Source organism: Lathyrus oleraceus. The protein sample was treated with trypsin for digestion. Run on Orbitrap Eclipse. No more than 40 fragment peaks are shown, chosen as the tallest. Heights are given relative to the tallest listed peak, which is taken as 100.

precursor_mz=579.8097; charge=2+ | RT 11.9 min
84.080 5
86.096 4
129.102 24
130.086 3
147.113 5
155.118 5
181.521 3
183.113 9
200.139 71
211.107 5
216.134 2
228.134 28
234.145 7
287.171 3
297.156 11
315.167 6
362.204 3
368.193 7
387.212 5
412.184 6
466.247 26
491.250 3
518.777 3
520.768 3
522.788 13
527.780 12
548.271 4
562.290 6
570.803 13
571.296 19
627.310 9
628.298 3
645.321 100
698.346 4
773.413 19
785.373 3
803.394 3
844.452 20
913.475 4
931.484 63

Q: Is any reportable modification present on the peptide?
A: No modifications to list.

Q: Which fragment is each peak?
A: 84.080 [imm K-NH3], 86.096 [imm L/I], 129.102 [y1-H2O], 130.086 [y1-NH3], 147.113 [y1], 200.139 [a2], 211.107 [b2-NH3], 216.134 [y2-H2O], 228.134 [b2], 234.145 [y2], 287.171 [a3], 297.156 [b3-H2O], 315.167 [b3], 362.204 [y3], 368.193 [b4-H2O], 387.212 [y7++], 412.184 [int. PGEQ], 466.247 [y9++], 491.250 [y4], 522.788 [y10++], 548.271 [y5], 570.803 [precursor-H2O++], 571.296 [precursor-NH3++], 627.310 [y6-H2O], 628.298 [y6-NH3], 645.321 [y6], 773.413 [y7], 844.452 [y8], 913.475 [y9-H2O], 931.484 [y9]

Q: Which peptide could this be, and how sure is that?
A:
* NLSAKPGEQSK | 0.99

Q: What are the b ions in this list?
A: b2 and b3.

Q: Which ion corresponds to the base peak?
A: Peak m/z 645.321 -> y6: the last 6 residues (PGEQSK), charge 1+.